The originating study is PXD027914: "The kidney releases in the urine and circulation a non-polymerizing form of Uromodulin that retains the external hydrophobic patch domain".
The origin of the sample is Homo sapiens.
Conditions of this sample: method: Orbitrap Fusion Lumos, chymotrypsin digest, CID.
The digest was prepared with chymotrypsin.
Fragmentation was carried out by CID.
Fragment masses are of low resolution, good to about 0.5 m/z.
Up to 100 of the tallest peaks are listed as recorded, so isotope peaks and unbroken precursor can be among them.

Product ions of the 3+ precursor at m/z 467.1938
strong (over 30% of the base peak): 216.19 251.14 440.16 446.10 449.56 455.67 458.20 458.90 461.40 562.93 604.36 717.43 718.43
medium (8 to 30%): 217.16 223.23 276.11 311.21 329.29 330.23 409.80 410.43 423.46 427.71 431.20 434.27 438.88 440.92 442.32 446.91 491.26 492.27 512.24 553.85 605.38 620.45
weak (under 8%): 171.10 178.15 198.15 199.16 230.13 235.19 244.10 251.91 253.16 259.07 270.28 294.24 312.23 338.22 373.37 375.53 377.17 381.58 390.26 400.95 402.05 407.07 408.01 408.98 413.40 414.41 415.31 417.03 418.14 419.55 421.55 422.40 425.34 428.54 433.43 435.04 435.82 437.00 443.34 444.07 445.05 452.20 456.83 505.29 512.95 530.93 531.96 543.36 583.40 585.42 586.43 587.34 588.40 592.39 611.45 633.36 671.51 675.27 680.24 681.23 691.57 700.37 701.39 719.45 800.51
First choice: C(+57.02)DTM(+15.99)NEKC(+57.02)KPT (confident, 99%)
Mods: carbamidomethylation on C1, oxidation on M4 and carbamidomethylation on C8; Calculated monoisotopic mass: 1398.5578 Da; Share of listed intensity explained: 17%; Bonds covered: 7 of 10; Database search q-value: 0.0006; Protein: Uromodulin (UMOD, P07911); Location: 571-581; Protein's organism: Homo sapiens; Observed mass: 1398.560 Da
Peak labels:
461.40: prec-H2O^3
562.93: y9^2
620.45: y10^2
438.88: y7^2
553.85: y9-H2O^2
427.71: b10^3
512.24: y8^2
276.11: b2
505.29: y4
377.17: b3
633.36: y5